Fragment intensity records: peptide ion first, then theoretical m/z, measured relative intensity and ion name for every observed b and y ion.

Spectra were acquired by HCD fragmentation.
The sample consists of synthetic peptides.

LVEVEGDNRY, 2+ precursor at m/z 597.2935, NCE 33
182.081   2 y1
213.160   56 b2
338.182   2 y2
342.202   31 b3
426.696   1 y7 2+
441.271   3 b4
452.225   51 y3
567.252   6 y4
624.274   57 y5
753.316   69 y6
852.385   55 y7
981.427   100 y8
1080.496   9 y9

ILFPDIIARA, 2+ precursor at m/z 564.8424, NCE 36
227.175   47 b2
246.156   2 y2
317.193   7 y3
378.224   32 y7 2+
430.277   15 y4
451.758   4 y8 2+
543.361   42 y5
658.388   33 y6
755.441   100 y7
902.509   39 y8
1015.594   7 y9

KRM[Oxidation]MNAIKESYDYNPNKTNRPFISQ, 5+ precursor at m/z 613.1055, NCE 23
147.076   100 y1
234.108   44 y2
495.239   22 b12 3+
549.594   11 b13 3+
587.608   33 b14 3+
651.352   67 y11 2+
734.359   22 y18 3+
742.355   33 b12 2+
789.905   11 y13 2+
823.887   33 b13 2+
824.402   22 b20 3+
861.458   11 y7
880.908   33 b14 2+

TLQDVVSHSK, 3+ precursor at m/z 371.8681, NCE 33
147.113   36 y1
186.106   2 y3 2+
215.139   22 b2
229.622   3 y4 2+
234.145   39 y2
343.198   3 b3
371.204   35 y3
458.236   100 y4
484.246   2 b9 2+
557.304   64 y5
656.373   21 y6
771.400   20 y7

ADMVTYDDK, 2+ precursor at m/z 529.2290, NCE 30
147.113   6 y1
187.071   18 b2
262.140   23 y2
318.112   25 b3
377.167   16 y3
417.180   2 b4
436.197   2 y7 2+
540.230   17 y4
641.278   100 y5
740.346   53 y6
796.318   3 b7
871.387   34 y7
986.414   10 y8

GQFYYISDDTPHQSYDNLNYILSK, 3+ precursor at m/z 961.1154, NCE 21
186.087   56 b2
234.145   3 y2
333.156   48 b3
347.229   3 y3
460.313   2 y4
496.219   20 b4
659.282   25 b5
737.419   3 y6
772.366   21 b6
797.897   2 y13 2+
846.423   20 y14 2+
859.398   5 b7
896.947   10 y15 2+
954.460   10 y16 2+
964.546   5 y8
974.425   2 b8
1011.974   23 y17 2+
1055.490   100 y18 2+
1089.452   3 b9
1112.032   74 y19 2+
1190.500   3 b10
1193.563   87 y20 2+
1242.636   2 y10
1275.095   57 y21 2+
1329.668   3 y11
1348.629   51 y22 2+

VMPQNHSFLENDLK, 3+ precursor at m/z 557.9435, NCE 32
147.113   32 y1
231.116   19 b2
260.197   44 y2
375.224   4 y3
489.267   10 y4
551.780   4 y9 2+
608.801   8 y10 2+
618.309   12 y5
672.831   9 y11 2+
721.357   100 y12 2+
731.393   13 y6
786.877   7 y13 2+
878.462   11 y7
965.494   16 y8
1102.553   8 y9
1216.596   9 y10

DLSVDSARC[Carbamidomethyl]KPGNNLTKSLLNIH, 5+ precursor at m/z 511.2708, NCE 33
156.077   100 y1
229.118   22 b2
269.161   12 y2
305.190   1 y5 2+
316.150   2 b3
383.204   8 y3
412.753   3 y7 2+
463.277   2 y8 2+
474.268   6 y13 3+
496.288   15 y4
576.840   1 y10 2+
609.372   5 y5
643.812   6 b12 2+
646.023   2 y17 3+
662.373   3 y12 2+
675.034   8 y18 3+
686.353   3 b19 3+
696.404   11 y6
710.899   12 y13 2+
713.376   42 y19 3+
746.399   3 y20 3+
824.499   4 y7
925.547   3 y8

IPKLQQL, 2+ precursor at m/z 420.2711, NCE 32
132.102   21 y1
211.144   4 b2
260.160   14 y2
339.239   16 b3
363.729   27 y6 2+
388.219   9 y3
452.323   3 b4
501.303   6 y4
580.382   8 b5
629.398   20 y5
708.440   9 b6
726.451   100 y6

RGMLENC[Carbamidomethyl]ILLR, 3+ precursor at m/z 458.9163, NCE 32
173.089   1 b3 2+
175.119   30 y1
201.147   2 y3 2+
214.130   2 b2
288.203   25 y2
294.152   3 b5 2+
337.705   1 y5 2+
345.170   22 b3
351.174   3 b6 2+
401.287   100 y3
431.189   6 b7 2+
458.254   50 b4
514.371   40 y4
587.297   40 b5
674.402   16 y5
701.340   21 b6
788.445   9 y6
861.371   10 b7
917.487   1 y7

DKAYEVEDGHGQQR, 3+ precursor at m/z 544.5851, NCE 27
175.119   3 y1
244.129   22 b2
303.178   2 y2
313.162   7 y5 2+
315.166   15 b3
341.673   21 y6 2+
399.186   9 y7 2+
431.236   2 y3
463.707   6 y8 2+
478.230   4 b4
488.258   20 y4
513.242   20 y9 2+
572.749   4 b10 2+
577.763   24 y10 2+
607.272   3 b5
625.316   4 y5
659.295   60 y11 2+
682.338   7 y6
694.813   100 y12 2+
706.341   2 b6
797.365   7 y7
835.383   2 b7
926.407   7 y8
950.410   4 b8
1007.432   1 b9
1025.476   3 y9
1154.518   1 y10

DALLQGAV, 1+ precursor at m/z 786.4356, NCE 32
118.086   4 y1
187.071   17 b2
189.123   3 y2
246.145   23 y3
300.155   100 b3
374.203   8 y4
413.239   13 b4
487.287   4 y5
541.298   13 b5
598.320   4 b6
669.357   5 b7

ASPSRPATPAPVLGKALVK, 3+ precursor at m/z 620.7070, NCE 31
147.113   20 y1
159.076   22 b2
246.181   6 y2
359.265   3 y3
364.755   6 y7 2+
384.704   3 b8 2+
430.302   6 y4
433.230   14 b9 2+
462.816   100 y9 2+
468.749   11 b10 2+
498.334   2 y10 2+
499.262   6 b5
517.275   14 b11 2+
546.861   9 y11 2+
558.397   4 y5
566.809   5 b12 2+
596.315   2 b6
615.419   39 y6
623.351   3 b13 2+
667.352   4 b7
728.503   49 y7
768.400   35 b8
802.996   4 y16 2+
827.571   14 y8
851.522   49 y17 2+
857.504   2 b18 2+
865.453   4 b9
924.624   57 y9
936.490   68 b10
995.661   4 y10
1092.714   5 y11
1132.611   6 b12